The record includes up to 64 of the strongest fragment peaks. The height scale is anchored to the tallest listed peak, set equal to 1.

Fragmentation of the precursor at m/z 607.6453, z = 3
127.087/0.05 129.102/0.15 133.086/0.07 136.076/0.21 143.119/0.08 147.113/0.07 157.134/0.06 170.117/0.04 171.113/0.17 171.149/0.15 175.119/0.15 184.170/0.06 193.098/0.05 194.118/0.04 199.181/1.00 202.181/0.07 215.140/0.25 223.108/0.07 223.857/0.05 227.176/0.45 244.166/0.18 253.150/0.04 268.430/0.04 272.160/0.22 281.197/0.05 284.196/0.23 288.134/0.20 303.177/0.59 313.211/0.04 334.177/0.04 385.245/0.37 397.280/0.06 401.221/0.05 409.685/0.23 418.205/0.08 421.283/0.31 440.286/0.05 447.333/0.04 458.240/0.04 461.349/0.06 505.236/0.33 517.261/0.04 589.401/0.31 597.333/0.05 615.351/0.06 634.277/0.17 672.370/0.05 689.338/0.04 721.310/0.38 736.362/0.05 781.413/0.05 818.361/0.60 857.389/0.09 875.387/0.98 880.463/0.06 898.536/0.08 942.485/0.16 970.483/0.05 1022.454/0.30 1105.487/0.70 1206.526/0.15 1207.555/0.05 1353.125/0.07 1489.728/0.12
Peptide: (cam)-IILGLMTFGPSESDGAR (prob. 80%); or other (prob. 20%)
Neutral mass: 1819.914 Da
Fragment matches:
| m/z | ion |
|---|---|
| 199.181 | int(IL-CO) |
| 875.387 | y9 |
| 1105.487 | y11-H2O |
| 818.361 | y8 |
| 303.177 | y3 |
| 227.176 | int(IL) |
| 721.310 | y7 |
| 505.236 | y5 |
| 1022.454 | y10 |
| 409.685 | y8^2+ |
| 284.196 | b2 |
| 634.277 | y6 |
| 171.113 | b1 |
| 175.119 | y1 |
| 143.119 | a1 |
| 418.205 | y4 |
| 397.280 | b3 |

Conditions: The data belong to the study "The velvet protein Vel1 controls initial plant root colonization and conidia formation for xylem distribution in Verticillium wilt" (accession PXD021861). The sample derives from Verticillium dahliae JR2. Sample details: strain: JR2; material: mycelium; medium: potato dextrose medium; time: 72 h growth; extract: GFP-Trap affinity pull-down. The proteins were cleaved with trypsin. The experiment used Q Exactive HF as its mass spectrometer. Fragment m/z values are singly charged equivalents where a charge could be assigned, and as recorded otherwise.